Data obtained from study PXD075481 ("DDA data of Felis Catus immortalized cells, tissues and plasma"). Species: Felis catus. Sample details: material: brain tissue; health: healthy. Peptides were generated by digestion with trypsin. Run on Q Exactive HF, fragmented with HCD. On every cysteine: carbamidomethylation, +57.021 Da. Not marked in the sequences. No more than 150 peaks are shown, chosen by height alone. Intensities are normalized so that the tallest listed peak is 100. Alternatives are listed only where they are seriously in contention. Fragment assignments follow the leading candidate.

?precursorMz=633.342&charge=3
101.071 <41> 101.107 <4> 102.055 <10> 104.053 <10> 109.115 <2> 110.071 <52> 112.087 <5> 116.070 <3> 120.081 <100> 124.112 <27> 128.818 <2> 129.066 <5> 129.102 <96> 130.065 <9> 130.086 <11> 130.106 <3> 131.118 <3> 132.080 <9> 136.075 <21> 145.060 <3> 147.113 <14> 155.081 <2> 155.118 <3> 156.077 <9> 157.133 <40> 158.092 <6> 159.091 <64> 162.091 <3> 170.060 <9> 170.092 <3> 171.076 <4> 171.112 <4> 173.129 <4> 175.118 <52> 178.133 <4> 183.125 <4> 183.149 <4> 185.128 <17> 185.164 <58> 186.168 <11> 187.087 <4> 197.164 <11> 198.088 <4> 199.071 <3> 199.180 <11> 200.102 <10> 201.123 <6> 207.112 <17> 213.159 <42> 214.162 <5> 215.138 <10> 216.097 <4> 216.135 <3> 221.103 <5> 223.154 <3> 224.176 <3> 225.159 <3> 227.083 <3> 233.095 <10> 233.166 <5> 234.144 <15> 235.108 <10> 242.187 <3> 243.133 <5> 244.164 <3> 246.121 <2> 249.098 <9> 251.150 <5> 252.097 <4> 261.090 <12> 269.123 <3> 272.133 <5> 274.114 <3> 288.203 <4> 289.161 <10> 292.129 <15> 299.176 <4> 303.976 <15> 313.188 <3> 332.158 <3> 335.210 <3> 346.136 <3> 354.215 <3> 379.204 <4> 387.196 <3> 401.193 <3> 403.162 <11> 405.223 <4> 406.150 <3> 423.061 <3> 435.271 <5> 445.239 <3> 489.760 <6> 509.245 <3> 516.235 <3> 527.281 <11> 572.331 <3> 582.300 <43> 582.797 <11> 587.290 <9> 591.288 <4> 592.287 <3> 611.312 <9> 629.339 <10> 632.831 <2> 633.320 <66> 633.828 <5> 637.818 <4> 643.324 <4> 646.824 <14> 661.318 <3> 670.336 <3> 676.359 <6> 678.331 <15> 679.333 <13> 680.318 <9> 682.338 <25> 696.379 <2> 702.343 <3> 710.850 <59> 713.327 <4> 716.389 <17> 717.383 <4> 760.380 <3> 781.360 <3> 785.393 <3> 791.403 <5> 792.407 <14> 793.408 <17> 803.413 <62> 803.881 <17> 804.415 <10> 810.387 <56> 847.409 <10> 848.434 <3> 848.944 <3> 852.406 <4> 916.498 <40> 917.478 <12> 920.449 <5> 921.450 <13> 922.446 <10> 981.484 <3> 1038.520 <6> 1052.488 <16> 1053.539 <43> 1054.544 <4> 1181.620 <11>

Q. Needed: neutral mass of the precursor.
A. Evaluating 3 × (m/z − 1.00728) gives 1897.004 Da.

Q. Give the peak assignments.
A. 175.118: y1 +R, 288.203: y2 +L, 435.271: y3 +F, 572.331: y4 +H, 716.389: y6 +SG, 803.413: y7 +S, 916.498: y8 +L, 527.281: y9^2 +H, 1181.620: y10 +Q, 676.359: y12^2 +GL, 793.408: y14^2 +SF, 185.128: b2 +IA, 313.188: b3 +Q, 717.383: b7, 158.092: y1-NH3, 785.393: y7-H2O, 582.300: y10-H2O^2, 848.434: y15-H2O^2, 587.290: b6-NH3, 157.133: a2, 292.129: internal-SFG, 101.071: imm(Q), 110.071: imm(H), 112.087: imm(R-NH3), 120.081: imm(F), 582.797: y10-H2O^2 iso1, 804.415: y7 iso1

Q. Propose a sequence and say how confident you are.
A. {"IAQSFGLQHLSSGHFLR": "confident"}

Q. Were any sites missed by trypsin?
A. None were missed.